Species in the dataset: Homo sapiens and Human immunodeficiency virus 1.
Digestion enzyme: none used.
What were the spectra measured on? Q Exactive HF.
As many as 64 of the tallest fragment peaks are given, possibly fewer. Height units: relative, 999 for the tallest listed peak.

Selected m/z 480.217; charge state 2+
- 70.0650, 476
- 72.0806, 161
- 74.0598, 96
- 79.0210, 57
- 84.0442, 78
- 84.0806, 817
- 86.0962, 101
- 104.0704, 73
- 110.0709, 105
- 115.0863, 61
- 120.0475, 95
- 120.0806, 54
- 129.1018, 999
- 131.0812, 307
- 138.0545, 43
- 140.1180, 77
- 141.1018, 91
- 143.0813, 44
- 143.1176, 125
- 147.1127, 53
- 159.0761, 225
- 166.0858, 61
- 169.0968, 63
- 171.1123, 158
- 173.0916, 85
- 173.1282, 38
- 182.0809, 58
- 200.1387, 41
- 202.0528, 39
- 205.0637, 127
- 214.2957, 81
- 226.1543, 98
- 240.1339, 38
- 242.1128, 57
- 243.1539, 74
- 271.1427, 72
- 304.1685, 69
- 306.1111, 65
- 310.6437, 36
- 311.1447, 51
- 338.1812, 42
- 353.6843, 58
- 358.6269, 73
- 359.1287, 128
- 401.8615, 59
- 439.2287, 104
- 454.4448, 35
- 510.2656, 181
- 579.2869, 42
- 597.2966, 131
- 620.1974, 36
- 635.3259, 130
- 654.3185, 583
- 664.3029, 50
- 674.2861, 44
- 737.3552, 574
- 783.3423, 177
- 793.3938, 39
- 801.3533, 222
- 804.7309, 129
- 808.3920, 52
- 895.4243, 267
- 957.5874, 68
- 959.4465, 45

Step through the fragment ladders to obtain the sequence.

Taking the precursor at m/z 480.217 with its charge of 2+, we get a neutral mass of 958.419 Da.

Start at 19.018 (water plus a proton) and follow the y series from the C-terminus:
y1 182.0809: +163.0631 = Y
y2 338.1812: +156.1003 = R
y3 439.2287: +101.0475 = T
y4 510.2656: +71.0369 = A
y5 597.2966: +87.0310 = S
y6 654.3185: +57.0219 = G
y7 801.3533: +147.0348 = M(+15.99)
From the last y ion to the intact peptide (MH+): 158.07 = a gap that fits A + S, or G + T (order open)

b ladder from the N-terminus, baseline proton = 1.007:
b2 159.0761: +158.0688 = a gap that fits A + S, or G + T (order open)
b3 306.1111: +147.0350 = M(+15.99)

Together the steps give [158.0688]M(+15.99)GSATRY, with each open stretch written as its mass.

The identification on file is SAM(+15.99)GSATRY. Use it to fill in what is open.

- SA: calculated 158.069, observed 158.0688
Whole peptide: calculated 958.418 Da, measured 958.419.

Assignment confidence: 0.99
Fragment ions: 654.3185 [y6], 737.3552 [y7-CH4SO], 131.0812 [a2], 159.0761 [b2], 801.3533 [y7], 510.2656 [y4], 783.3423 [y7-H2O], 597.2966 [y5], 439.2287 [y3], 74.0598 [imm. T], 306.1111 [b3], 182.0809 [y1], 242.1128 [b3-CH4SO], 808.3920 [y8-CH4SO], 338.1812 [y2], 579.2869 [y5-H2O]